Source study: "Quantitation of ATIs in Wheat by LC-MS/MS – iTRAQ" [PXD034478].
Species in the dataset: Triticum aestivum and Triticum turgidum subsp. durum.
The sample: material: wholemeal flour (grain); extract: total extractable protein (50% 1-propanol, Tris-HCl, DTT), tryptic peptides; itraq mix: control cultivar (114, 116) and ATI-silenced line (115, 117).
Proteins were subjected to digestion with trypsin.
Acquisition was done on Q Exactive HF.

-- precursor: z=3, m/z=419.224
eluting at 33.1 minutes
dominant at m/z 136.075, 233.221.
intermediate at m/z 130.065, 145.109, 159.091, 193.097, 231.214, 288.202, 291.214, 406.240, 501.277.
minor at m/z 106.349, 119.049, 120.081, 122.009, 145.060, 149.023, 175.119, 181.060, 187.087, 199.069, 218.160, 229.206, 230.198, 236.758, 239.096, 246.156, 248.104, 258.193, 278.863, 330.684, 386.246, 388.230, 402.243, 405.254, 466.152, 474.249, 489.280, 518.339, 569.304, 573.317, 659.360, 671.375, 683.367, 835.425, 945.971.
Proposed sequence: [iTRAQ4plex]-IQDWYDK[iTRAQ4plex]
Conf.: 0.99
Modifications: an iTRAQ 4-plex tag on the N-terminus and an iTRAQ 4-plex tag on K7
Chemical formula: C53[13C]6H86N12[15N]2O16
Bonds covered: 5 of 6
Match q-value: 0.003
From protein: Keratin, type I cytoskeletal 9 (KRT9, P35527)
Ions assigned: Imm-Y = 136.075, tag ion = 145.109, Imm-W = 159.091, a1 = 230.198, b1 = 258.193, y1 = 291.214, y2-H2O = 388.230, y2 = 406.240, b3 = 501.277, y3 = 569.304